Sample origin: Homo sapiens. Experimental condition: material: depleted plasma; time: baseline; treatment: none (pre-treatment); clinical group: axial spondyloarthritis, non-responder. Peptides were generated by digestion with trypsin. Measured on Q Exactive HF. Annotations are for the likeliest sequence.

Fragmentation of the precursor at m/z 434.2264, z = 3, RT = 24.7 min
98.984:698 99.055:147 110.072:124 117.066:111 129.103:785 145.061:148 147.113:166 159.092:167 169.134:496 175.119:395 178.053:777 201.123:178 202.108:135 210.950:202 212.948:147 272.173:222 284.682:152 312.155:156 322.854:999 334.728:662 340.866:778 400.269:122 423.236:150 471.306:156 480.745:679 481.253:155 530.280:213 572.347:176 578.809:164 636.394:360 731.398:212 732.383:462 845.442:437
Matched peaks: a2 117.066, b2 145.061, y1 175.119, y2 272.173, internal PVD 312.155, y3 400.269, y7 2+ 423.236, y4 471.306, y8 2+ 480.745, y9 2+ 530.280, y5 572.347, y10 2+ 578.809, y6 732.383
Interpretation: GSPVDIC[Carbamidomethyl]TAKPR
P(correct): 0.99
Monoisotopic mass: 1299.6605 Da; Mass error: -2.4 ppm; Share of listed intensity explained: 29%; Cleavages seen: 10 of 11; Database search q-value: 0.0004; Residues the ladder does not order: G1-S2